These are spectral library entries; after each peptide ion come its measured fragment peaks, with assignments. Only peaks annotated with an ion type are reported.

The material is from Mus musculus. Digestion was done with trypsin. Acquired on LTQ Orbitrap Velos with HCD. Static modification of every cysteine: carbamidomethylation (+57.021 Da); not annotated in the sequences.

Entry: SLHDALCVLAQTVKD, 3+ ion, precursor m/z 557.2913
133.043=512[immonium C(cam)] 173.127=229[a2] 183.114=116[b2-H2O] 201.123=230[b2]
262.139=812[y2] 283.139=634[int AQT-H2O] 284.197=262[int VLA] 301.149=355[int AQT]
320.170=165[b3-H2O] 324.129=201[int HDA] 338.183=319[b3] 361.211=218[y3]
414.234=105[int LAQT] 437.215=164[int LHDA] 453.206=443[b4] 462.254=282[y4]
496.249=225[b9-H2O^2+] 506.237=281[b5-H2O] 524.246=1000[b5] 572.303=134[y5-H2O]
573.289=215[y5-NH3] 590.317=176[y5] 609.336=206[y11^2+] 619.312=174[b6-H2O]
637.328=751[b6] 661.347=470[y6] 769.364=142[a7] 774.427=224[y7]
797.362=441[b7] 896.427=203[b8]
Chance of being right: 0.99

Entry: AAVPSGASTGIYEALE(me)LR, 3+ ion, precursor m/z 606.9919
136.076=1000[immonium Y] 143.081=227[b2] 157.098=109[int PS-CO] 158.091=121[y1-NH3]
169.133=105[int VP-CO] 175.119=551[y1] 185.091=126[int PS] 185.126=65[int AL]
197.128=256[int VP] 214.155=66[a3] 229.153=83[int LE(me)-CO] 242.153=129[b3]
257.149=77[int LE(me)] 265.118=171[int YE-CO] 271.180=138[y2-NH3] 277.152=56[int IY]
288.204=234[y2] 293.112=208[int YE] 313.150=345[int PSGA] 328.189=122[int ALE(me)]
364.151=146[int YEA] 400.179=117[int PSGAS] 414.233=74[y3-NH3] 431.263=302[y3]
477.237=54[int IYEA] 544.348=390[y4] 615.384=806[y5] 726.405=123[y6-H2O]
744.423=604[y6] 799.390=61[b10] 907.490=607[y7] 1020.563=76[y8]
1077.583=126[y9] 1178.654=112[y10] 1265.662=93[y11] 1393.719=79[y13]
Chance of being right: 0.90